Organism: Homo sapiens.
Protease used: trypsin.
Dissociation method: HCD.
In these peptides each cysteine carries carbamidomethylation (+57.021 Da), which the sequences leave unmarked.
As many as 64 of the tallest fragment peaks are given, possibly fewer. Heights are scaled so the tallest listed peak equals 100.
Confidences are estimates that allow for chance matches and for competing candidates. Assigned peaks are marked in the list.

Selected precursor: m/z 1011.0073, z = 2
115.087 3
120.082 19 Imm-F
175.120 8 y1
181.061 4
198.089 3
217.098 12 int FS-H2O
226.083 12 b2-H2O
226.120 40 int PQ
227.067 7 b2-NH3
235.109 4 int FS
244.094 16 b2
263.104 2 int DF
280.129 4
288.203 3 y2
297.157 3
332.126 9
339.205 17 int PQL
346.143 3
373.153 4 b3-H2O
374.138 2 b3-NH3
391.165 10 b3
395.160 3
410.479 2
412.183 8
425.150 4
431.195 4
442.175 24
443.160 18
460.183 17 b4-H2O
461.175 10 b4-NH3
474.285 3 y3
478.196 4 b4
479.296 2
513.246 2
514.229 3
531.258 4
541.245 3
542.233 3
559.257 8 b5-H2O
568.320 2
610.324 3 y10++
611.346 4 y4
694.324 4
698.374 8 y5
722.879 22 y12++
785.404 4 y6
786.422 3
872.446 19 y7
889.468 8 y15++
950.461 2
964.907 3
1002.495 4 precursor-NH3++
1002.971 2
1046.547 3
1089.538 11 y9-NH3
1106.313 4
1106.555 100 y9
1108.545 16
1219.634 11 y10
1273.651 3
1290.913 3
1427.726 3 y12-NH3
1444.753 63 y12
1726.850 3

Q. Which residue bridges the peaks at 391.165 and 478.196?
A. Gap 87.031: serine (S), residue mass 87.032.

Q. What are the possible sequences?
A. QDFSVPQLPHSSSHWLR
P(correct): 99%

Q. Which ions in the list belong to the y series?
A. y1, y2, y3, y4, y5, y6, y7, y9, y10, y12 and y15.

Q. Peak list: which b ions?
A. b2, b3 and b4.

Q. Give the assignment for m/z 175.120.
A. Peak at m/z 175.120, assigned y1: the last residue (R), charge 1+.

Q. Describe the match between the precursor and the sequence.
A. We calculate m/z 1011.0030, so the error is +4.2 ppm.